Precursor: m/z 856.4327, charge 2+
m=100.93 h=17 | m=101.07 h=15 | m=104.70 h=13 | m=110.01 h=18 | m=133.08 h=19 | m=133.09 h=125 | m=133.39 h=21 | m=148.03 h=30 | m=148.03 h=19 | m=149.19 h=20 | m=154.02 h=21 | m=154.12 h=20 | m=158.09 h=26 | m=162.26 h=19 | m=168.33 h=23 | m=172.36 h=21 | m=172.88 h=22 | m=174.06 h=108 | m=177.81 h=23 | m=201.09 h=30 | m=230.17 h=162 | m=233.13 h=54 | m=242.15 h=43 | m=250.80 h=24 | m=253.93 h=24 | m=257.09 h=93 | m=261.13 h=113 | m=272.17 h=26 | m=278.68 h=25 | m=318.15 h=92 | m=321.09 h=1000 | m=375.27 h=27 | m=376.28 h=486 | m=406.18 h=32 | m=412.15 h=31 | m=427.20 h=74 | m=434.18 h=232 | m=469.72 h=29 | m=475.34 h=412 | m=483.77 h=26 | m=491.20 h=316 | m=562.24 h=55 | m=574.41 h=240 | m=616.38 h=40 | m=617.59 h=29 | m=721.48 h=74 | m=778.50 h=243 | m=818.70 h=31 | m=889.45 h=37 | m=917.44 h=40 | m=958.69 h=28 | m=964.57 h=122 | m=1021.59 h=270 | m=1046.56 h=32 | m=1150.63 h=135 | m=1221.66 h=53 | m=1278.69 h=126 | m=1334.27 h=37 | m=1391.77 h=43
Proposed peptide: (+42.01)-MM(+15.99)LGAEGGEGFVVK(+229.16) (prob. 95%)
Formula: C72[13C]4H123N16[15N]O23S2
Monoisotopic mass: 1710.8524 Da
Share of listed intensity explained: 83%
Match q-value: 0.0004
Species: Mus musculus
Neutral mass: 1710.851 Da
Order taken from the database: G8-E9
Annotation: 174.06: b1, 201.09: internal-AE, 230.17: whole tag, 233.13: internal-M(+15.99)L-CO, 242.15: internal-LGA, 257.09: b2-CH4SO, 261.13: internal-M(+15.99)L, 318.15: internal-M(+15.99)LG, 321.09: b2, 376.28: y1, 406.18: a3, 427.20: b4-CH4SO, 434.18: b3, 475.34: y2, 491.20: b4, 562.24: b5, 574.41: y3, 721.48: y4, 778.50: y5, 964.57: y7, 1021.59: y8, 1150.63: y9, 1221.66: y10, 1278.69: y11, 1391.77: y12

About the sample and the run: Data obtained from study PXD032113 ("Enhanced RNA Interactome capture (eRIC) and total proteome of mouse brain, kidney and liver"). Organism of origin: Mus musculus. Experimental condition: strain: C57BL/6J; genotype: wild type. Proteolysis was carried out with trypsin. Which instrument? Orbitrap Fusion Lumos.